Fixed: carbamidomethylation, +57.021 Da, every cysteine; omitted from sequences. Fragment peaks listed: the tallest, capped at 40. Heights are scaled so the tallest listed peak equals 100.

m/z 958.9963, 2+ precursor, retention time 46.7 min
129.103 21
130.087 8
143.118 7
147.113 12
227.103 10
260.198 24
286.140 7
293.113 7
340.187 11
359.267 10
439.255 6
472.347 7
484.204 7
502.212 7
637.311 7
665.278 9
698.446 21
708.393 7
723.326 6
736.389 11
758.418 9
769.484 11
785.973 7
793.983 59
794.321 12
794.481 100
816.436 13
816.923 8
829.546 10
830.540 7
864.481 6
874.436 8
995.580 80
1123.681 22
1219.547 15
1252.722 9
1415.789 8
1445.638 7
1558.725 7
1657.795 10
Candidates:
* GIDSEYEKPEAPELVLK, probability 99%
Formula: C86H137N19O30; Monoisotopic mass: 1915.9779 Da; Mass error: +0.1 ppm; Residues whose order the peaks leave open: G1-D3, S4-E5, P9-E10, P12-E13
Fragment matches: 147.113 is y1, 260.198 is y2, 359.267 is y3, 472.347 is y4, 698.446 is y6, 769.484 is y7, 995.580 is y9, 1123.681 is y10, 1252.722 is y11, 1415.789 is y12, 708.393 is y12++, 816.436 is y14++, 286.140 is b3, 502.212 is b5, 665.278 is b6, 794.321 is b7, 1219.547 is b11, 1445.638 is b13, 723.326 is b13++, 1558.725 is b14, 1657.795 is b15, 129.103 is y1-H2O, 130.087 is y1-NH3, 484.204 is b5-H2O, 143.118 is a2, 227.103 is int. PE, 293.113 is int. EY, 340.187 is int. PEL, 439.255 is int. PELV

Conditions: Sample species: Homo sapiens. Fragmentation = HCD.